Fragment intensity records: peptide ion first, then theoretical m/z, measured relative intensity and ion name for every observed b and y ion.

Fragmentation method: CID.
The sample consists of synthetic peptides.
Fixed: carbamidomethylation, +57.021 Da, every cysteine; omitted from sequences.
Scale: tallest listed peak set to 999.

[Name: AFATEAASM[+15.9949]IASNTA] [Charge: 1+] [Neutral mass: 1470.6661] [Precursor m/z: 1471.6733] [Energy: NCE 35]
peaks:
- 591.277: 30 b6
- 662.314: 30 b7
- 723.334: 30 y7
- 749.346: 30 b8
- 810.366: 70 y8
- 881.403: 40 y9
- 896.382: 150 b9
- 952.440: 40 y10
- 1009.466: 480 b10
- 1080.503: 440 b11
- 1081.483: 60 y11
- 1167.535: 230 b12
- 1182.531: 40 y12
- 1253.568: 60 y13
- 1281.578: 310 b13
- 1382.626: 999 b14
- 1400.636: 20 y14

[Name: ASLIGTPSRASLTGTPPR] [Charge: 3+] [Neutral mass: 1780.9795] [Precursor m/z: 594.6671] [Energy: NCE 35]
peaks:
- 272.172: 115 y2
- 369.224: 147 y3
- 385.245: 213 b4
- 414.732: 16 y8^2
- 442.266: 65 b5
- 470.272: 115 y4
- 477.772: 16 b10^2
- 521.288: 49 b11^2
- 527.294: 295 y5
- 528.301: 82 y10^2
- 543.314: 115 b6
- 571.817: 49 y11^2
- 577.830: 197 b12^2
- 620.344: 328 y12^2
- 628.341: 508 y6
- 656.865: 115 b14^2
- 670.868: 180 y13^2
- 699.378: 999 y14^2
- 707.388: 180 b15^2
- 741.425: 33 y7
- 755.920: 279 y15^2
- 812.462: 49 y16^2
- 1041.569: 33 b11
- 1154.653: 33 b12

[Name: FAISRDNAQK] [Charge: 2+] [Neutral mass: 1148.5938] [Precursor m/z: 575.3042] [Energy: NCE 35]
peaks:
- 219.113: 230 b2
- 275.171: 70 y2
- 332.197: 50 b3
- 346.208: 80 y3
- 402.704: 30 b7^2
- 409.709: 70 y7^2
- 419.229: 20 b4
- 438.222: 50 b8^2
- 460.251: 629 y4
- 466.251: 490 y8^2
- 501.770: 290 y9^2
- 690.357: 799 b6
- 731.379: 70 y6
- 804.400: 200 b7
- 818.411: 380 y7
- 875.437: 559 b8
- 931.496: 230 y8
- 1002.533: 40 y9
- 1003.496: 999 b9

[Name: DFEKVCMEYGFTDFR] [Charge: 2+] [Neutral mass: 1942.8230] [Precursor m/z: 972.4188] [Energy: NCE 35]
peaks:
- 322.187: 222 y2
- 392.145: 89 b3
- 437.214: 44 y3
- 453.211: 44 y7^2
- 517.733: 22 y8^2
- 520.240: 111 b4
- 538.262: 111 y4
- 583.253: 22 y9^2
- 601.746: 133 b9^2
- 619.309: 333 b5
- 630.257: 44 b10^2
- 685.330: 200 y5
- 703.791: 44 b11^2
- 712.802: 133 y11^2
- 742.352: 311 y6
- 754.315: 89 b12^2
- 776.850: 466 y12^2
- 779.339: 155 b6
- 811.829: 89 b13^2
- 841.371: 422 y13^2
- 885.363: 111 b14^2
- 905.415: 444 y7
- 910.380: 178 b7
- 914.905: 688 y14^2
- 1034.458: 289 y8
- 1039.422: 155 b8
- 1165.498: 289 y9
- 1202.486: 111 b9
- 1259.507: 44 b10
- 1325.529: 999 y10
- 1406.576: 89 b11
- 1424.597: 666 y11
- 1507.623: 89 b12
- 1552.692: 44 y12
- 1622.650: 377 b13

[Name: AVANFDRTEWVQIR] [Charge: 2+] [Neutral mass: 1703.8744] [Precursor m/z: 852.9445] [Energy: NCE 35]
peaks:
- 288.203: 44 y2
- 356.193: 15 b4
- 387.698: 44 b7^2
- 416.262: 147 y3
- 502.743: 15 b9^2
- 503.261: 29 b5
- 515.330: 132 y4
- 544.304: 999 y8^2
- 595.783: 44 b10^2
- 601.817: 44 y9^2
- 618.288: 44 b6
- 645.317: 44 b11^2
- 675.352: 73 y10^2
- 701.409: 793 y5
- 709.347: 29 b12^2
- 732.373: 88 y11^2
- 765.889: 44 b13^2
- 767.892: 118 y12^2
- 774.389: 132 b7
- 817.426: 59 y13^2
- 830.452: 367 y6
- 875.437: 29 b8
- 931.500: 367 y7
- 1004.480: 573 b9
- 1087.601: 73 y8
- 1190.559: 147 b10
- 1289.627: 264 b11
- 1417.686: 147 b12
- 1530.770: 206 b13

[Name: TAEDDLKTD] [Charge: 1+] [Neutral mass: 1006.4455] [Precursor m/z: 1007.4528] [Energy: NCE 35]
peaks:
- 363.187: 90 y3
- 417.162: 30 b4
- 476.271: 100 y4
- 532.189: 100 b5
- 591.298: 70 y5
- 645.273: 450 b6
- 706.325: 90 y6
- 773.368: 270 b7
- 835.368: 70 y7
- 874.415: 999 b8

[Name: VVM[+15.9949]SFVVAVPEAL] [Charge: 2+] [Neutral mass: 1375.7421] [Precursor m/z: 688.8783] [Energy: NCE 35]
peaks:
- 199.144: 10 b2
- 429.234: 809 y4
- 528.303: 290 y5
- 580.280: 50 b5
- 599.340: 180 y6
- 679.348: 290 b6
- 698.408: 110 y7
- 778.417: 230 b7
- 797.477: 50 y8
- 849.454: 330 b8
- 948.522: 999 b9
- 1245.655: 10 b12

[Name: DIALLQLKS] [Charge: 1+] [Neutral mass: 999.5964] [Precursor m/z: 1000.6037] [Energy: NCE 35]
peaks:
- 300.155: 110 b3
- 347.229: 10 y3
- 413.239: 300 b4
- 475.287: 100 y4
- 526.324: 400 b5
- 588.372: 130 y5
- 654.382: 470 b6
- 701.456: 100 y6
- 767.466: 999 b7
- 772.493: 150 y7
- 885.577: 220 y8
- 895.561: 330 b8

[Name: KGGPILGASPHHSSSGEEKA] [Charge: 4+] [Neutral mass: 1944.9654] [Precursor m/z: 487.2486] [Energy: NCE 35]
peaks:
- 283.687: 50 b6^2
- 312.197: 40 b7^2
- 340.198: 30 b4
- 347.193: 50 y3
- 389.179: 40 y11^3
- 391.232: 30 b9^2
- 418.190: 60 y12^3
- 441.869: 40 y13^3
- 442.902: 50 b14^3
- 453.282: 440 b5
- 460.876: 340 y14^3
- 466.209: 20 y9^2
- 471.913: 20 b15^3
- 498.571: 150 y15^3
- 533.257: 20 y5
- 533.934: 30 b17^3
- 534.739: 120 y10^2
- 566.366: 120 b6
- 568.616: 20 y17^3
- 576.817: 50 b12^2
- 583.265: 180 y11^2
- 606.631: 110 y19^3
- 620.289: 50 y6
- 623.388: 70 b7
- 626.781: 200 y12^2
- 662.300: 150 y13^2
- 663.849: 40 b14^2
- 690.811: 999 y14^2
- 694.425: 30 b8
- 707.321: 10 y7
- 747.353: 120 y15^2

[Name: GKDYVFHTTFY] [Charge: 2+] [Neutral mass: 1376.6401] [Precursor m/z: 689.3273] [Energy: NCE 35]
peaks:
- 301.151: 81 b3
- 329.150: 230 y2
- 424.208: 13 b7^2
- 430.197: 27 y3
- 457.724: 27 y7^2
- 464.214: 67 b4
- 474.732: 13 b8^2
- 525.256: 108 b9^2
- 531.245: 95 y4
- 539.256: 54 y8^2
- 563.282: 310 b5
- 596.769: 27 y9^2
- 598.790: 999 b10^2
- 660.817: 878 y10^2
- 668.304: 310 y5
- 710.351: 230 b6
- 815.372: 405 y6
- 847.410: 567 b7
- 914.441: 162 y7
- 948.457: 162 b8
- 1049.505: 310 b9
- 1077.504: 135 y8
- 1192.531: 243 y9
- 1196.573: 81 b10

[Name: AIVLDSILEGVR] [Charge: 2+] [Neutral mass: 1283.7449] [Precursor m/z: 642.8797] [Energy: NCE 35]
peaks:
- 185.128: 60 b2
- 274.187: 130 y2
- 284.197: 340 b3
- 331.209: 749 y3
- 387.229: 10 y7^2
- 397.281: 210 b4
- 460.251: 899 y4
- 501.285: 60 y9^2
- 512.308: 250 b5
- 550.819: 739 y10^2
- 573.336: 919 y5
- 599.340: 210 b6
- 607.361: 90 y11^2
- 686.420: 250 y6
- 712.424: 480 b7
- 773.452: 519 y7
- 825.508: 470 b8
- 888.479: 999 y8
- 954.551: 609 b9
- 1001.563: 709 y9
- 1011.572: 220 b10
- 1100.631: 410 y10
- 1110.641: 699 b11

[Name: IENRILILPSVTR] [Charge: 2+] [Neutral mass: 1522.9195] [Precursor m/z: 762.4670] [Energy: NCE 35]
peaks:
- 357.177: 20 b3
- 375.235: 10 y3
- 449.790: 10 y8^2
- 462.267: 20 y4
- 513.278: 80 b4
- 531.837: 20 b9^2
- 559.320: 130 y5
- 584.382: 50 y10^2
- 624.887: 10 b11^2
- 626.362: 40 b5
- 641.404: 999 y11^2
- 672.404: 160 y6
- 675.411: 10 b12^2
- 705.925: 20 y12^2
- 739.446: 250 b6
- 785.488: 130 y7
- 852.530: 90 b7
- 898.572: 170 y8
- 965.614: 200 b8
- 1011.656: 180 y9
- 1149.699: 20 b10
- 1248.767: 40 b11
- 1281.800: 10 y11
- 1349.815: 40 b12

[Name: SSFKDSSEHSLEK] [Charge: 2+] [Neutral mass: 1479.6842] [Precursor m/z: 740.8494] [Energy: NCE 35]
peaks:
- 276.155: 180 y2
- 322.140: 10 b3
- 389.239: 80 y3
- 450.235: 70 b4
- 458.722: 60 y8^2
- 476.271: 440 y4
- 503.217: 50 b9^2
- 516.236: 20 y9^2
- 546.733: 180 b10^2
- 565.262: 320 b5
- 580.283: 450 y10^2
- 603.275: 70 b11^2
- 613.330: 310 y5
- 652.294: 100 b6
- 653.817: 599 y11^2
- 667.797: 529 b12^2
- 697.333: 180 y12^2
- 829.405: 190 y7
- 868.368: 140 b8
- 916.437: 579 y8
- 1005.427: 220 b9
- 1031.464: 999 y9
- 1092.459: 100 b10
- 1159.559: 150 y10
- 1205.543: 220 b11
- 1306.627: 30 y11
- 1334.586: 150 b12

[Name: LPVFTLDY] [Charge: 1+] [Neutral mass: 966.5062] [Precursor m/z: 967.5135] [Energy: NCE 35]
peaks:
- 310.213: 30 b3
- 410.192: 20 y3
- 457.281: 80 b4
- 511.240: 10 y4
- 558.329: 220 b5
- 658.308: 120 y5
- 671.413: 260 b6
- 757.377: 20 y6
- 786.440: 999 b7
- 854.429: 60 y7